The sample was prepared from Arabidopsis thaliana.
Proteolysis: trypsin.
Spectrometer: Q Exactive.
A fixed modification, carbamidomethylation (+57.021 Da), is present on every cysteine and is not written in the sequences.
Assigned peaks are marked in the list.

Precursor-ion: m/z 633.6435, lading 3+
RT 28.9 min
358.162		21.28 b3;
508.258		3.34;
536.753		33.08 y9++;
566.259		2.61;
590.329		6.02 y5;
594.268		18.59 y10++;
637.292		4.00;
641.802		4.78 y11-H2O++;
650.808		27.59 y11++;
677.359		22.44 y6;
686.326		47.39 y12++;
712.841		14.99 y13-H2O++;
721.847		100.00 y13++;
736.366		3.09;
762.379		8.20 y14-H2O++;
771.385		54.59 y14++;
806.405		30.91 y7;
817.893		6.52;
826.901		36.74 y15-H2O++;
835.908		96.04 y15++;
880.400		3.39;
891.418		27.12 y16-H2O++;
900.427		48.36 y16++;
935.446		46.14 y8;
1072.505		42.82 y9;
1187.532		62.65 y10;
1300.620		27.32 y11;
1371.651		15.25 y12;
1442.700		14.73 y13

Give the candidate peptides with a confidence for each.
#1 VEEVAALDHEESSSLQR [high, 99%]

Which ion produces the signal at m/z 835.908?
m/z: 835.908 | Ion: y15++ | Description: the last 15 residues (EVAALDHEESSSLQR), charge 2+